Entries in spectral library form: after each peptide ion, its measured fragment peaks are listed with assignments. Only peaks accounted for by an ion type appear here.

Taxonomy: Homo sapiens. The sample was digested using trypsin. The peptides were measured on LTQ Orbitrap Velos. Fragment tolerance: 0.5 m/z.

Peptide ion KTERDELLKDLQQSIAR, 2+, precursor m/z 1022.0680
515.42 58 b4
612.25 38 b5-H2O
630.32 160 b5
631.27 60 b5 M+1
759.39 87 b6
798.45 57 y7-NH3
815.38 999 y7
816.39 269 y7 M+1
842.87 148 y14++ or b14++
907.75 59 y15++
930.44 154 y8
931.36 57 y8 M+1
958.06 84 y16++
985.39 38 b8
1013.06 233 p-H2O++
1113.37 196 b9
1114.57 153 b9 M+1
1210.46 136 b10-H2O
1228.55 649 b10
1229.58 321 b10 M+1
1395.84 55 y12-H2O
1413.58 179 y12
1414.69 105 y12 M+1
1528.62 84 y13
1852.06 53 b16-NH3
1869.00 60 b16
ID confidence: very high, 99%